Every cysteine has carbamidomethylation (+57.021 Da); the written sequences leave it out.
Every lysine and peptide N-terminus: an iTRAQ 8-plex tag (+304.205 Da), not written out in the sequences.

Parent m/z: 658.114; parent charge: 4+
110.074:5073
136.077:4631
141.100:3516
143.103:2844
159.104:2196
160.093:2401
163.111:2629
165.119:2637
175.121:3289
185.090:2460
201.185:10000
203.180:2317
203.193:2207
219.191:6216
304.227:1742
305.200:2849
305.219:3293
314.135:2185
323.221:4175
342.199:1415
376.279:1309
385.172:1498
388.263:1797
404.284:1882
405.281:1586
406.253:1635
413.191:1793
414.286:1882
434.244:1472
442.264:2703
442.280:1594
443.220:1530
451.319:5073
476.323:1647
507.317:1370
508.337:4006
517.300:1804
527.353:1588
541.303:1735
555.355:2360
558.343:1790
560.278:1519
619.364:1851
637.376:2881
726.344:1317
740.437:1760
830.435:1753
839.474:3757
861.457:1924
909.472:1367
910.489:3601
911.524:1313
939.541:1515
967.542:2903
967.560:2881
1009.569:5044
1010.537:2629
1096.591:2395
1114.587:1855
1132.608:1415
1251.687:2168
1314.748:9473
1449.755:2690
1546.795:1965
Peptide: HLQGVQFHPESIITTEGK, 99%
Monoisotopic mass: 2628.4485 Da | Backbone bonds with an ion: 9 of 17 | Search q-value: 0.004 | Neutral mass: 2628.427 Da
Assigned peaks: 451.32: y1; 508.34: y2; 637.38: y3; 839.47: y5; 442.26: b1; 555.36: b2; 740.44: b4; 967.56: b6; 1251.69: b8; 619.36: y3-H2O; 1546.80: b11-H2O; 527.35: a2; 314.14: int PES; 413.19: int QFH

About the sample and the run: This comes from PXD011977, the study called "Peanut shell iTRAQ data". organism=Arachis hypogaea. The sample: run type: fraction series; material: shell; extract: high-pH reversed-phase peptide fraction; itraq channels: mixed treatment conditions. enzyme=trypsin. Spectra from TripleTOF 5600.